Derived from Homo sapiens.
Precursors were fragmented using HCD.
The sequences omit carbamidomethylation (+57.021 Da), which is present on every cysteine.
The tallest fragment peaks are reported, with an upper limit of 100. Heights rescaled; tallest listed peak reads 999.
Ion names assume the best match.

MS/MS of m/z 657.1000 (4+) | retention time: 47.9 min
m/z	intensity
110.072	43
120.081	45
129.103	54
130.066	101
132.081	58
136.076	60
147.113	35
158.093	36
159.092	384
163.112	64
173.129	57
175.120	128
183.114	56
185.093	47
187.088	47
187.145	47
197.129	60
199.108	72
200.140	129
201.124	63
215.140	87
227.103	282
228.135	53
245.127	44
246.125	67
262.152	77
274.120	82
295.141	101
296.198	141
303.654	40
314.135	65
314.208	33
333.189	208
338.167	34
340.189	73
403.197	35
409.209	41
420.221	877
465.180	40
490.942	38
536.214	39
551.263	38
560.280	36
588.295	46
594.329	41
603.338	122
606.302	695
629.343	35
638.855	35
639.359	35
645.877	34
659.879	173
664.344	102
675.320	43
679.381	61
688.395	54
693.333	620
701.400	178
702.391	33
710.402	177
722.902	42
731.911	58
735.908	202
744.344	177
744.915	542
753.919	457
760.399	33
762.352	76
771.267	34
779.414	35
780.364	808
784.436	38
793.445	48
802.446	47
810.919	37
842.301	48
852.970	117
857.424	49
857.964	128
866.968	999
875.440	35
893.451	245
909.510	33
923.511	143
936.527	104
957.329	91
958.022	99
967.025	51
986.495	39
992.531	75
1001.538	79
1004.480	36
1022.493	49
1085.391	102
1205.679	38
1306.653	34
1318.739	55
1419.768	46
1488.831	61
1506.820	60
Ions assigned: 175.120: y1, 262.152: y2, 333.189: y3, 420.221: y4, 606.302: y5, 303.654: y5^2, 693.333: y6, 780.364: y7, 893.451: y8, 1022.493: y9, 560.280: y10^2, 215.140: b2, 314.208: b3, 679.381: b6, 340.189: b6^2, 936.527: b8, 603.338: b11^2, 659.879: b12^2, 710.402: b13^2, 1506.820: b14, 753.919: b14^2, 802.446: b15^2, 866.968: b16^2, 923.511: b17^2, 967.025: b18^2, 158.093: y1-NH3, 245.127: y2-NH3, 403.197: y4-NH3, 588.295: y5-H2O, 295.141: y5-NH3^2, 675.320: y6-H2O, 338.167: y6-H2O^2, 762.352: y7-H2O, 875.440: y8-H2O, 1004.480: y9-H2O, 197.129: b2-H2O, 296.198: b3-H2O, 594.329: b11-H2O^2, 701.400: b13-H2O^2, 1488.831: b14-H2O, 744.915: b14-H2O^2, 793.445: b15-H2O^2, 857.964: b16-H2O^2, 958.022: b18-H2O^2, 1001.538: b19-H2O^2, 187.145: a2, 173.129: internal TV-CO, 183.114: internal TV-H2O, 185.093: internal SP, 199.108: internal PT, 201.124: internal TV, 227.103: internal PE, 246.125: internal SW-CO, 274.120: internal SW, 314.135: internal SPE, 110.072: imm(H), 159.092: imm(W)
Top candidate: LTVLDHTRPTALTSPELSSWSASR
Conf.: secure
Alternatives: -
Theoretical neutral mass: 2624.3558 Da
Precursor error: +5.7 ppm
Cleavages seen: 17 of 23
Source protein: Lysine-specific demethylase 4B (KDM4B, O94953)
Protein's organism: Homo sapiens
Neutral mass: 2624.371 Da